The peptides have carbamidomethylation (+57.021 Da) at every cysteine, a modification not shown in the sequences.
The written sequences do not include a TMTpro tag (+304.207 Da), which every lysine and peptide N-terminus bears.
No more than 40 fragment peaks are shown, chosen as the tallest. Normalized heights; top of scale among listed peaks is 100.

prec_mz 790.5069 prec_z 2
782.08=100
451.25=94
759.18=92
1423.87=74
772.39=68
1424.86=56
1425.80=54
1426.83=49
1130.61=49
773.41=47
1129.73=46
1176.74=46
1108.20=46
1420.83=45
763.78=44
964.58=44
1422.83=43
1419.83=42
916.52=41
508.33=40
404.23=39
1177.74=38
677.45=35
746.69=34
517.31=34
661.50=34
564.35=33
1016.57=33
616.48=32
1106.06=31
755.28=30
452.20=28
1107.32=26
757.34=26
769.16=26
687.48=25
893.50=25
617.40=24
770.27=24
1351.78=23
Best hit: VLVATGQVGK (prob. 99%)
Explained intensity: 29%
Taxon: Homo sapiens
Annotation:
  404.23 b1
  451.25 y1
  452.20 y1 isotope
  508.33 y2
  517.31 b2
  616.48 b3
  687.48 b4
  893.50 y6
  964.58 y7
  1129.73 b9
  1176.74 y9
  1177.74 y9 isotope

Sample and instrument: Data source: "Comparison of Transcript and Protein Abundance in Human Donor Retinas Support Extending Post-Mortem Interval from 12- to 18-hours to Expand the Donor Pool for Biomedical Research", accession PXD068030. Sample source (organism): Homo sapiens. The study tested whether extending the post-mortem interval from 12 to 18 hours changes transcript and protein abundance in human donor retinas. Paired eyes from 7 donors were used: the right eye retina was preserved at 12 hours and the left eye at 18 hours. Proteins were measured by TMTpro 16-plex quantitative proteomics, with all samples in one multiplex split into high-pH fractions. Sample conditions: material: retina (macular punch inferior to fovea); mixed in multiplex: post-mortem interval 12 h and 18 h, 7 donors; fraction: high pH fraction 34% acetonitrile. Proteins were cut into peptides with trypsin. Fragment spectra were generated by CID and measured on Orbitrap Eclipse. MS2 resolution: low (0.5 m/z tolerance).